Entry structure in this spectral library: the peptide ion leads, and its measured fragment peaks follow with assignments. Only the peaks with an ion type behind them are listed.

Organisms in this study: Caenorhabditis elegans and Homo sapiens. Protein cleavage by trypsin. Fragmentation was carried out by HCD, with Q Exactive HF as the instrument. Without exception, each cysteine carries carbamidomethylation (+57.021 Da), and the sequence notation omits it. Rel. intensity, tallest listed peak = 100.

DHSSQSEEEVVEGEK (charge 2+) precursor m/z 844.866
m/z=147.113; h=9; ion=y1
m/z=225.098; h=24; ion=a2
m/z=253.093; h=100; ion=b2
m/z=322.115; h=12; ion=b3-H2O
m/z=333.175; h=25; ion=y3
m/z=340.124; h=25; ion=b3
m/z=409.146; h=11; ion=b4-H2O
m/z=462.219; h=23; ion=y4
m/z=561.293; h=11; ion=y5
m/z=1134.509; h=17; ion=y10
m/z=1349.598; h=12; ion=y12
m/z=1436.638; h=15; ion=y13
m/z=1437.632; h=15; ion=y13 13C
Confidence in the match: 0.99

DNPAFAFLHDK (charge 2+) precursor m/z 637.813
m/z=88.039; h=17; ion=a1
m/z=110.071; h=100; ion=imm(H)
m/z=120.081; h=79; ion=imm(F)
m/z=129.102; h=38; ion=y1-H2O
m/z=130.086; h=27; ion=y1-NH3
m/z=141.102; h=35; ion=int(PA-CO)
m/z=147.113; h=31; ion=y1
m/z=169.097; h=38; ion=int(PA)
m/z=202.082; h=12; ion=a2
m/z=212.066; h=10; ion=b2-H2O
m/z=213.051; h=13; ion=b2-NH3
m/z=219.112; h=10; ion=int(AF)
m/z=230.077; h=39; ion=b2
m/z=253.093; h=18; ion=int(HD)
m/z=262.141; h=13; ion=y2
m/z=316.165; h=12; ion=int(PAF)
m/z=327.131; h=15; ion=b3
m/z=398.166; h=11; ion=b4
m/z=399.199; h=26; ion=y3
m/z=512.280; h=15; ion=y4
m/z=513.245; h=9; ion=int(FLHD)
m/z=659.356; h=17; ion=y5
m/z=730.389; h=17; ion=y6
m/z=877.451; h=38; ion=y7
m/z=948.489; h=16; ion=y8
m/z=1045.555; h=13; ion=y9
Confidence in the match: 0.99

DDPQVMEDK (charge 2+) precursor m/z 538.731
m/z=84.044; h=32; ion=imm(E-H2O)
m/z=84.081; h=81; ion=imm(K-NH3)
m/z=88.039; h=39; ion=a1
m/z=101.070; h=26; ion=imm(Q)
m/z=102.055; h=13; ion=imm(E)
m/z=129.102; h=100; ion=y1-H2O
m/z=130.086; h=52; ion=y1-NH3
m/z=147.112; h=78; ion=y1
m/z=203.066; h=67; ion=a2
m/z=231.060; h=30; ion=b2
m/z=244.129; h=11; ion=y2-H2O
m/z=262.139; h=83; ion=y2
m/z=325.187; h=53; ion=int(PQV)
m/z=373.170; h=22; ion=y3-H2O
m/z=391.180; h=22; ion=y3
m/z=423.701; h=19; ion=y7 2+
m/z=456.227; h=14; ion=int(PQVM)
m/z=522.221; h=66; ion=y4
m/z=621.289; h=100; ion=y5
m/z=700.294; h=16; ion=int(PQVMED)
m/z=731.332; h=13; ion=y6-H2O
m/z=732.323; h=32; ion=y6-NH3
m/z=749.344; h=28; ion=y6
m/z=846.398; h=40; ion=y7
Confidence in the match: 0.99

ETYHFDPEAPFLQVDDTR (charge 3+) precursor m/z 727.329
m/z=158.092; h=10; ion=y1-NH3
m/z=175.119; h=44; ion=y1
m/z=203.101; h=25; ion=a2
m/z=231.096; h=31; ion=b2
m/z=276.166; h=100; ion=y2
m/z=298.139; h=15; ion=int(PEA)
m/z=391.190; h=18; ion=y3
m/z=506.216; h=22; ion=y4
m/z=605.286; h=38; ion=y5
m/z=716.324; h=13; ion=y6-NH3
m/z=733.348; h=45; ion=y6
m/z=775.306; h=23; ion=b6-H2O
m/z=793.304; h=35; ion=b6
m/z=846.434; h=38; ion=y7
m/z=993.498; h=22; ion=y8
m/z=1019.417; h=15; ion=b8
m/z=1090.466; h=33; ion=b9
Confidence in the match: 0.90

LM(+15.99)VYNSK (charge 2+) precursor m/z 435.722
m/z=72.081; h=22; ion=imm(V)
m/z=84.081; h=20; ion=imm(K-NH3)
m/z=86.096; h=100; ion=imm(L/I)
m/z=129.102; h=17; ion=y1-H2O
m/z=130.086; h=11; ion=y1-NH3
m/z=136.076; h=26; ion=imm(Y)
m/z=147.113; h=12; ion=y1
m/z=197.128; h=13; ion=b2-CH4SO
m/z=216.132; h=3; ion=y2-H2O
m/z=234.144; h=6; ion=y2
m/z=261.128; h=5; ion=b2
m/z=348.186; h=10; ion=y3
m/z=511.247; h=7; ion=y4
m/z=610.314; h=6; ion=y5
Confidence in the match: 0.99